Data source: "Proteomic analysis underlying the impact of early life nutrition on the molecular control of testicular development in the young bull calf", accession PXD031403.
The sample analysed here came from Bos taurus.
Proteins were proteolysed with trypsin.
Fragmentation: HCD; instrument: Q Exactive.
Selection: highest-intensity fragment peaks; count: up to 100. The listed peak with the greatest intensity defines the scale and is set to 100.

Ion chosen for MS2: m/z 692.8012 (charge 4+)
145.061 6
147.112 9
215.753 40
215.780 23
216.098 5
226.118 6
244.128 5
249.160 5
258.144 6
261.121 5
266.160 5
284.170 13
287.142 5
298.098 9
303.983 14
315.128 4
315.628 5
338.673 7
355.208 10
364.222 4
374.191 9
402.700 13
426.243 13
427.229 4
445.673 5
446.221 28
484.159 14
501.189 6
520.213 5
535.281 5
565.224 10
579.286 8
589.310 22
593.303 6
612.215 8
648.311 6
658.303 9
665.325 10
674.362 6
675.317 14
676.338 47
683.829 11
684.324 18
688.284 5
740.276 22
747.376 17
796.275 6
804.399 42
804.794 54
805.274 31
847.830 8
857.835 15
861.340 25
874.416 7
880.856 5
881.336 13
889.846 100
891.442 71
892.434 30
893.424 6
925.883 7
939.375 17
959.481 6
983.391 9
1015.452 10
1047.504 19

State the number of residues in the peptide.
Length: 25 residues.

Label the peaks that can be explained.
- y1, 147.112
- y2, 284.170
- y3, 355.208
- y4, 426.243
- y5, 589.310
- y6, 676.338
- y6^2, 338.673
- y6^3, 226.118
- y7, 747.376
- y7^2, 374.191
- y8, 804.399
- y8^2, 402.700
- y9, 891.442
- y9^2, 446.221
- y11, 1047.504
- b2, 298.098
- b4, 484.159
- b5, 612.215
- b6, 740.276
- b13^2, 804.794
- b14^2, 861.340
- b15^2, 889.846
- b16^2, 939.375
- y2-18, 266.160
- y9-17, 874.416
- b13-17^2, 796.275
- b15-17^2, 881.336
- parent-18^4, 688.284
- int SG, 145.061
- int SGA, 216.098
- int GVS, 244.128
- int ADQ, 315.128

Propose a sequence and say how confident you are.
HC(+57.02)ADQQPENHEM(+15.99)DIGVSGASYAAHK 99%